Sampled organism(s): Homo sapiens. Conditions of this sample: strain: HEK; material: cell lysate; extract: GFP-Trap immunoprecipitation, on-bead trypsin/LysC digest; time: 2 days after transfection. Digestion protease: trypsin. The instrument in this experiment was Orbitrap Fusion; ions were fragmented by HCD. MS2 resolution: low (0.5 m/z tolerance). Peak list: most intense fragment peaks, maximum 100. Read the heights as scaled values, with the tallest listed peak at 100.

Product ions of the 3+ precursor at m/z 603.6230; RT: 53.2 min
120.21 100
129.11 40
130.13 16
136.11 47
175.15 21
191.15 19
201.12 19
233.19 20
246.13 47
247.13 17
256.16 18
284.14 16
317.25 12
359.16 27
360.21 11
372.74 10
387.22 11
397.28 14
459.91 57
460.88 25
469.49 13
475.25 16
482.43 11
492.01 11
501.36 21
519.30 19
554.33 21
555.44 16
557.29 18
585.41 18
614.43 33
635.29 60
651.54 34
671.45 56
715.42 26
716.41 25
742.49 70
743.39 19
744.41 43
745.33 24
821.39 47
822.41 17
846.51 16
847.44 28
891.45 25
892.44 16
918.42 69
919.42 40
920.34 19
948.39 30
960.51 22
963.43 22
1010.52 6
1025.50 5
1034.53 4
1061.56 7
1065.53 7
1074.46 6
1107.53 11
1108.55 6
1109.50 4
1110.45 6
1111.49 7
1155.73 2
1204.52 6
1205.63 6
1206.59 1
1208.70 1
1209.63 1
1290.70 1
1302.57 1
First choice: GAFKDPQFPWGSQGMR, 99%
Chemical formula: C82H117N23O22S; Calculated monoisotopic mass: 1807.8464 Da; Bonds covered: 8 of 15; Protein: Isoform 3 of Kinesin-like protein KIF1B (KIF1B, O60333-3); Protein's organism: Homo sapiens; Measured neutral mass: 1807.847 Da
Fragment assignments:
Imm-F	120.21
y8	918.42
y6	635.29
y8 2+	459.91
y4 2+	246.13
y7	821.39
b7	744.41
b2	129.11
y8 isotope	919.42
b8	891.45
b7 isotope	745.33
y1	175.15
b5	519.30
y7 isotope	822.41
b8 isotope	892.44
b4-NH3	387.22
b7 2+	372.74
y9	1065.53
y11	1290.70